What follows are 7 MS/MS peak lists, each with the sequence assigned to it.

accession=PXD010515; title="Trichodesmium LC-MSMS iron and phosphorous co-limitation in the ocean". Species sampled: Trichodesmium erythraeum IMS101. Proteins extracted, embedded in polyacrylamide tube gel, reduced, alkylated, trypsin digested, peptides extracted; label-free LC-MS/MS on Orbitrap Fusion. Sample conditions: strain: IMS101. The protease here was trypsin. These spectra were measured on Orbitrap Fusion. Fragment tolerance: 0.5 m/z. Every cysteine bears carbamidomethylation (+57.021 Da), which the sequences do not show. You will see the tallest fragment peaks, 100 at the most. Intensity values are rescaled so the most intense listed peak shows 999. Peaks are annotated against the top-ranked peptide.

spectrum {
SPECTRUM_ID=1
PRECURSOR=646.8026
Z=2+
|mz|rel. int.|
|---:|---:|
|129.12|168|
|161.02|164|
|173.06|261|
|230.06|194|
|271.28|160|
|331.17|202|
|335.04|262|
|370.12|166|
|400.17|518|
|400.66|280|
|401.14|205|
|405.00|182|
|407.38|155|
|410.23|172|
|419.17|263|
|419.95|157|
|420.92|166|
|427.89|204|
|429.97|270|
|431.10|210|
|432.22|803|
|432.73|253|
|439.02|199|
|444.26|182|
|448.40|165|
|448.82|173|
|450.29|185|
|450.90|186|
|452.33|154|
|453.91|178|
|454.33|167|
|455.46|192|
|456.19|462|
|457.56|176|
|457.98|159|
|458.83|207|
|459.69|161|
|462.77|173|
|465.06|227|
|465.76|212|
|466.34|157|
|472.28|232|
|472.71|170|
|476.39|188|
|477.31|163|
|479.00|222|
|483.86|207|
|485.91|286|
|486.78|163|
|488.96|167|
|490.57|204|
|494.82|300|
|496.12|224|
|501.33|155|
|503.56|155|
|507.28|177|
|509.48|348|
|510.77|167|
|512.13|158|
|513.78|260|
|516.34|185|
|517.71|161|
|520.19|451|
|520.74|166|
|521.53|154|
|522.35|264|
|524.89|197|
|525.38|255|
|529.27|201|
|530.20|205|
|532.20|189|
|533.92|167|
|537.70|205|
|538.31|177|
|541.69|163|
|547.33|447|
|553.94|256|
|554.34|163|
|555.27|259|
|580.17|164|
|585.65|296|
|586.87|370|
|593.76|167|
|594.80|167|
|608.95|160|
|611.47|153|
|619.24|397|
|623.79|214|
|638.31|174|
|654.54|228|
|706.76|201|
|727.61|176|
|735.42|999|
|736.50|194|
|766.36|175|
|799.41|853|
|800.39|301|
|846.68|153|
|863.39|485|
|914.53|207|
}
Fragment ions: y3 +PM(+15.99)R at 419.17, y4 +T at 520.19, y5 +V at 619.24, y6 +M(+15.99) at 766.36, y7 +P at 863.39, y7++ at 432.22, a2 at 173.06
Proposed sequence: VTNDPM(+15.99)VTPM(+15.99)R, fairly confident, 90%
Share of listed intensity explained: 12%
Residues the ladder does not order: V1-D4, P9-R11

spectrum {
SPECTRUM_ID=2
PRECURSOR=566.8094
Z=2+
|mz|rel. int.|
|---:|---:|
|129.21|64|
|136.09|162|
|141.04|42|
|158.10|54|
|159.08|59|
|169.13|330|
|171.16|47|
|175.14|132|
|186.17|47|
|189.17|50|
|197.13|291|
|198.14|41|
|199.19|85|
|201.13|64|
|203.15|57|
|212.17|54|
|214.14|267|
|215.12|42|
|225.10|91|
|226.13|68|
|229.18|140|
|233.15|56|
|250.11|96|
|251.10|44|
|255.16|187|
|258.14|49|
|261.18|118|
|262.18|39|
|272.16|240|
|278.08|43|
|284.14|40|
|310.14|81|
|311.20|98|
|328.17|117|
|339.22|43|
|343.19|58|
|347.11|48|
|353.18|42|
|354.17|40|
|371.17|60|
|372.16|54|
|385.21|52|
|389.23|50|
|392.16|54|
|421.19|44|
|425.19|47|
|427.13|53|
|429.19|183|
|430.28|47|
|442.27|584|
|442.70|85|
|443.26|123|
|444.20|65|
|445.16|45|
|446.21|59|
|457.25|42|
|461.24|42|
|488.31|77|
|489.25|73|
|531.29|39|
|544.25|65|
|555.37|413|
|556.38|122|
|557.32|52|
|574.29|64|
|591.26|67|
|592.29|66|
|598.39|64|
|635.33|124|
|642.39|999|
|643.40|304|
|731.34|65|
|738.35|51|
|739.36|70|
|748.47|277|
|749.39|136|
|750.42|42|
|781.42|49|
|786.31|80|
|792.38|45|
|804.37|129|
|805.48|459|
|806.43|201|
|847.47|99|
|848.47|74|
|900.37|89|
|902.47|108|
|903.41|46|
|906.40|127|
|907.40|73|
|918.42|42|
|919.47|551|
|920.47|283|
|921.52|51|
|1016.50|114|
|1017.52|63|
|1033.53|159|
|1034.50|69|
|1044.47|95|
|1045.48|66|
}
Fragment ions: y1 +R at 175.14, y2 +P at 272.16, y3 +L at 385.21, y4 +G at 442.27, y5 +L at 555.37, y6 +S at 642.39, y7 +Y at 805.48, y8 +N at 919.47, y9 +N at 1033.53, b2 +VN at 214.14, b3 +N at 328.17, b7 at 748.47, y1-NH3 at 158.10, y2-NH3 at 255.16, y8-NH3 at 902.47, y9-NH3 at 1016.50, b2-NH3 at 197.13, b3-H2O at 310.14, b3-NH3 at 311.20, b7-NH3 at 731.34, a2 at 186.17, imm Y at 136.09, y5 isotope at 556.38, y6 isotope at 643.40, b7 isotope at 749.39, y7 isotope at 806.43, y8-NH3 isotope at 903.41, y8 isotope at 920.47, y9-NH3 isotope at 1017.52, y9 isotope at 1034.50
Proposed sequence: VNNYSLGLPR, confident, 99%
Share of listed intensity explained: 58%
Residues the ladder does not order: none

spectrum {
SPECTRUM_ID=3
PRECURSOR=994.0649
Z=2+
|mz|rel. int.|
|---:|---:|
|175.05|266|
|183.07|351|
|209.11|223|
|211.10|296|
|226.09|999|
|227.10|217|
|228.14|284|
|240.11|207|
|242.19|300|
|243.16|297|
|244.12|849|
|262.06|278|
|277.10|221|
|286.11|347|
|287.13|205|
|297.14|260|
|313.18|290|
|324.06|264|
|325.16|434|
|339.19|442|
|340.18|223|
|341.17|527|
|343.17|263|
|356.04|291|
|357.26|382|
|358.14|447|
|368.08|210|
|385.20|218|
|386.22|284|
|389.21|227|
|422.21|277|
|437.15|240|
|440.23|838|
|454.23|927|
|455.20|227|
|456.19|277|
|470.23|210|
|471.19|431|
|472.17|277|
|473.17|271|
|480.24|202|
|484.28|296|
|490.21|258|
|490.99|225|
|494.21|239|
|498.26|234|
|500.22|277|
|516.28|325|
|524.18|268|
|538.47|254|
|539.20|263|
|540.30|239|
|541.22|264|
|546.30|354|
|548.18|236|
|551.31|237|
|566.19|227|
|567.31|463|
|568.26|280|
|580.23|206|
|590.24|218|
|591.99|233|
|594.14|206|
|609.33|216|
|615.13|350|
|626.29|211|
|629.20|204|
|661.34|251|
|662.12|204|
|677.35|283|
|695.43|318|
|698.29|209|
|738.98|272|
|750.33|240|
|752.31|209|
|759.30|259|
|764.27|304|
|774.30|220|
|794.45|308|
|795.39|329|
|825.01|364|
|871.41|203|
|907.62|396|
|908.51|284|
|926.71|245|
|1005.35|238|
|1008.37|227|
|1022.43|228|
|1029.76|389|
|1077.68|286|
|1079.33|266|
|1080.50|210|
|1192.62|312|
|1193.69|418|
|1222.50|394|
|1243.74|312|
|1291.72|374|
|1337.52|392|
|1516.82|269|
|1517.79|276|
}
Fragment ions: y2 +PK at 244.12, y3 +L at 357.26, y4 +P at 454.23, y5 +L at 567.31, y6 +Q at 695.43, y7 +V at 794.45, y8 +L at 907.62, y10 +GI at 1077.68, y11 +D at 1192.62, y12 +V at 1291.72, b2 +LN at 228.14, b3 +Q at 356.04, b4 +D at 471.19, b5 +P at 568.26, b7 +QV at 795.39, b11 at 1193.69, y2-H2O at 226.09, y6-H2O at 677.35, b2-NH3 at 211.10, b5-NH3 at 551.31, y3-H2O or b3-NH3 at 339.19, y14 or b14-NH3 at 1516.82, y4 isotope at 455.20, y8 isotope at 908.51
Proposed sequence: LNQDPQVDGILVQLPLPK, confident, 99%
Share of listed intensity explained: 32%
Residues the ladder does not order: L1-N2, G9-I10, P17-K18

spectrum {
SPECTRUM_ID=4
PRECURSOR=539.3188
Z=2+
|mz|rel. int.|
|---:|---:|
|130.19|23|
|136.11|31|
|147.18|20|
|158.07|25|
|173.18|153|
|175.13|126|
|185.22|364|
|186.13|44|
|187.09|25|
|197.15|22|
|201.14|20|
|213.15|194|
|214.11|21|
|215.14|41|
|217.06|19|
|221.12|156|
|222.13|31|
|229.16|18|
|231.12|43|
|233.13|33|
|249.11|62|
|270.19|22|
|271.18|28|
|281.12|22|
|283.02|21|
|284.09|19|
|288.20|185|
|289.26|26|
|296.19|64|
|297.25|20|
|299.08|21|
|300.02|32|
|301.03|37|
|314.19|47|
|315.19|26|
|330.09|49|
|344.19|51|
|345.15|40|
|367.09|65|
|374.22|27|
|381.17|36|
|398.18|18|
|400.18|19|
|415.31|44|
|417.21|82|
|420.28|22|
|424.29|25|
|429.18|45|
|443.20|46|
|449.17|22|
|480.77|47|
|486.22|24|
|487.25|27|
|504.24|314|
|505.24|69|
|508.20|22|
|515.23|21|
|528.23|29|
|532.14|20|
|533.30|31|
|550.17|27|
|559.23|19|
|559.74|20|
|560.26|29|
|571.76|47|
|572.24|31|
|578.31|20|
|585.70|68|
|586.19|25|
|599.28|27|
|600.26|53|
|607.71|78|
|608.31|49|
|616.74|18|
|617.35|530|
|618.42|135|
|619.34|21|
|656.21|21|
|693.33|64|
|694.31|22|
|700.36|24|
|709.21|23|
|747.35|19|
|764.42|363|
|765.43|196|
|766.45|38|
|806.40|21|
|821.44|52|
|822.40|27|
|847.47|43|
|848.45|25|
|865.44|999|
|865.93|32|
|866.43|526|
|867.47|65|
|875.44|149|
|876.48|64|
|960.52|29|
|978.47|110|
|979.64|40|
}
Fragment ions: y1 +R at 175.13, y2 +L at 288.20, y3 +E at 417.21, y4 +S at 504.24, y5 +L at 617.35, y6 +F at 764.42, y7 +T at 865.44, y8 +L at 978.47, b2 +VL at 213.15, b3 +T at 314.19, y1-NH3 at 158.07, y2-H2O at 270.19, y2-NH3 at 271.18, y4-H2O at 486.22, y4-NH3 at 487.25, y7-H2O at 847.47, y8-H2O at 960.52, b3-H2O at 296.19, a2 at 185.22, a8 at 875.44, y4 isotope at 505.24, y5 isotope at 618.42, y6 isotope at 765.43, y8 isotope at 979.64
Proposed sequence: VLTFLSELR, confident, 99%
Share of listed intensity explained: 56%
Residues the ladder does not order: none

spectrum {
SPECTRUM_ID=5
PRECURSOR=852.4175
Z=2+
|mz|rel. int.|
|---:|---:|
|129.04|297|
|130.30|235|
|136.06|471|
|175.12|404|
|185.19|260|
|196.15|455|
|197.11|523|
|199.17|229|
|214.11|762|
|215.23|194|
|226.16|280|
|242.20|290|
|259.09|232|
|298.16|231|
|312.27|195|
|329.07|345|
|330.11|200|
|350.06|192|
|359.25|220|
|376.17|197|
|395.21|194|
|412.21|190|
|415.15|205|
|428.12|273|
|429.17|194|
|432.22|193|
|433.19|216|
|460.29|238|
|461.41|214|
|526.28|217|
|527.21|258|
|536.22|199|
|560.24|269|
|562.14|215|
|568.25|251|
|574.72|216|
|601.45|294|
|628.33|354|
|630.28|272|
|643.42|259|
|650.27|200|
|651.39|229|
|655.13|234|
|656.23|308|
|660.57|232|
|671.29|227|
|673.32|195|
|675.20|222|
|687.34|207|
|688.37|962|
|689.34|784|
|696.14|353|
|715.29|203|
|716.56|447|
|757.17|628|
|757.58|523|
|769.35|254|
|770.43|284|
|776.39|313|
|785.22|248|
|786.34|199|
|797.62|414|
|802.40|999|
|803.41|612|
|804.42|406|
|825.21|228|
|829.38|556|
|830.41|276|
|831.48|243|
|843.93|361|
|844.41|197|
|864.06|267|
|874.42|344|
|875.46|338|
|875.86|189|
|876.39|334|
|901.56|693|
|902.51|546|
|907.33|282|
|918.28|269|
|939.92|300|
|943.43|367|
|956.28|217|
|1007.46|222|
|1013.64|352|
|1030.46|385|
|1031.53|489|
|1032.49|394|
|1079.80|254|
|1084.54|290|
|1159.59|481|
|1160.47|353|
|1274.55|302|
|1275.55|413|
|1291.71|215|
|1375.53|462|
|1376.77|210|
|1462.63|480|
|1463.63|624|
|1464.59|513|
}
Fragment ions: y1 +R at 175.12, y3 +LA at 359.25, y4 +T at 460.29, y6 +PM at 688.37, y7 +N at 802.40, y8 +V at 901.56, y9 +E at 1030.46, y10 +E at 1159.59, y11 +D at 1274.55, y12 +T at 1375.53, y13 +S at 1462.63, b2 +QI at 242.20, b3 +S at 329.07, y6-NH3 at 671.29, b3-NH3 at 312.27, b4-H2O at 412.21, b5-H2O at 527.21, b6-H2O at 656.23, a2 at 214.11, y10 isotope at 1160.47
Proposed sequence: QISTDEEVNPMTLAR, confident, 99%
Share of listed intensity explained: 26%
Residues the ladder does not order: Q1-I2, P10-M11, L13-A14

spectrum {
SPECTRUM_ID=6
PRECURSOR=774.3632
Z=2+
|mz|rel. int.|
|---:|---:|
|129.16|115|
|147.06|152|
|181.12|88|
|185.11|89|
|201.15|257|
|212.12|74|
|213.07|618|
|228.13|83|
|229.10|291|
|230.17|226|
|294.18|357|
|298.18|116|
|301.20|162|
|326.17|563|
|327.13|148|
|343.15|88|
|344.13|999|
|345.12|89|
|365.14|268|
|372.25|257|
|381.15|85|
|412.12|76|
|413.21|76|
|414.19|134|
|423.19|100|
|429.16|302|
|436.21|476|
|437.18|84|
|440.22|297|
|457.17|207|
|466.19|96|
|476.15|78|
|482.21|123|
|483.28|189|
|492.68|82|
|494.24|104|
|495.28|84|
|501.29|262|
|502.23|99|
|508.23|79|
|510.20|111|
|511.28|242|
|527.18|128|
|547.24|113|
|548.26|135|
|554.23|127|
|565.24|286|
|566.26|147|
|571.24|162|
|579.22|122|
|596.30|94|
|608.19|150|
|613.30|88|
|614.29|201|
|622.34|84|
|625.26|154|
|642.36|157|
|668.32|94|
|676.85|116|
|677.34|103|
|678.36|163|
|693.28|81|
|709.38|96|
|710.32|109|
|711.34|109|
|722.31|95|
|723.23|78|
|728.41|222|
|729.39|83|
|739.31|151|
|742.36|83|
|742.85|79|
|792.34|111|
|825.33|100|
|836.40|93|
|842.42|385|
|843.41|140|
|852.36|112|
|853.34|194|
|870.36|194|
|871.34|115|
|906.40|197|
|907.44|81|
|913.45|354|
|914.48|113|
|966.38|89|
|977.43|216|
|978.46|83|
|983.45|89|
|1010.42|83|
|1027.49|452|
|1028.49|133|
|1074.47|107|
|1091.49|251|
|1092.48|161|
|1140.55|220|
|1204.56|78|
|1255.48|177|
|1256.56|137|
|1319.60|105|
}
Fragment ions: y1 +K at 147.06, y2 +M(+15.99) at 294.18, y3 +A at 365.14, y4 +A at 436.21, y5 +E at 565.24, y6 +I at 678.36, y7 +N at 792.34, y8 +N at 906.40, y9 +A at 977.43, y10 +N at 1091.49, y11 +L at 1204.56, y12 +D at 1319.60, b2 +MP at 229.10, b3 +D at 344.13, b4 +L at 457.17, b5 +N at 571.24, b6 +A at 642.36, b8 +NN at 870.36, b9 +I at 983.45, y5-H2O at 547.24, y5-NH3 at 548.26, y10-NH3 at 1074.47, b2-NH3 at 212.12, b3-H2O at 326.17, b5-NH3 at 554.23, b6-NH3 at 625.26, b7-NH3 at 739.31, b8-H2O at 852.36, b8-NH3 at 853.34, b9-NH3 at 966.38, a2 at 201.15, a4 at 429.16, a6 at 614.29, y4 isotope at 437.18, b8 isotope at 871.34, y8 isotope at 907.44, y9 isotope at 978.46, y10 isotope at 1092.48
Proposed sequence: MPDLNANNIEAAM(+15.99)K, confident, 99%
Share of listed intensity explained: 47%
Residues the ladder does not order: M1-P2

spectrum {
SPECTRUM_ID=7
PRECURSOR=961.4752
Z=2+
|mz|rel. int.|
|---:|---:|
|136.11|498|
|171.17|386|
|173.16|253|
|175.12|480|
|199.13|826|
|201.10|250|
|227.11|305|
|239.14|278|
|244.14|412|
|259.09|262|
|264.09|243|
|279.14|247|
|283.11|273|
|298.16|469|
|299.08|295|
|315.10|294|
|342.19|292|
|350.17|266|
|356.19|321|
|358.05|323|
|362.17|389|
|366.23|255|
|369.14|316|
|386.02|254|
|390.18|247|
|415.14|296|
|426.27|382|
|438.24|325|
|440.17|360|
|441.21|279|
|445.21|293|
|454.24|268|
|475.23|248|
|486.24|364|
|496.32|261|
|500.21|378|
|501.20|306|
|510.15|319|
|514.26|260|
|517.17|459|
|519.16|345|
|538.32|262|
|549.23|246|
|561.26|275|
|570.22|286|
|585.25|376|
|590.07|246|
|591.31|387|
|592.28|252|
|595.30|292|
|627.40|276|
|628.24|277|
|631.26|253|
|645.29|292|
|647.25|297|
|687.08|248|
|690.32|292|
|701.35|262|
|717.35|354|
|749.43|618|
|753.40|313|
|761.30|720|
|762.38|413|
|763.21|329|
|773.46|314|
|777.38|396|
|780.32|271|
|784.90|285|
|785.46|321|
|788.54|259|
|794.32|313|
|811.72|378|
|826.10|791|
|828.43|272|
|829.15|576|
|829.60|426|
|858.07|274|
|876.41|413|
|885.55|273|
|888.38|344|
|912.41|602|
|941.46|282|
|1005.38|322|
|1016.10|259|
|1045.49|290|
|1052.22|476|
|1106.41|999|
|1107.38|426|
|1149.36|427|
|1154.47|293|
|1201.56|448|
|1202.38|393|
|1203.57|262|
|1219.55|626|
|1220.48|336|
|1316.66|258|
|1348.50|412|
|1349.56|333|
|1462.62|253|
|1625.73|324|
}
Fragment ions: y1 +R at 175.12, y5 at 561.26, y6 +E at 690.32, y7 +A at 761.30, y8 +D at 876.41, y9 +E at 1005.38, y10 +T at 1106.41, y11 +L at 1219.55, y12 +E at 1348.50, y16++ at 912.41, b2 +VV at 199.13, b3 +V at 298.16, y4-NH3 at 415.14, a2 at 171.17, a7 at 788.54, imm Y at 136.11, y7 isotope at 762.38, y10 isotope at 1107.38, y11 isotope at 1220.48, y12 isotope at 1349.56
Proposed sequence: VVVYLELTEDAEEAEGR, confident, 99%
Share of listed intensity explained: 27%
Residues the ladder does not order: Y4-L5, E13-G16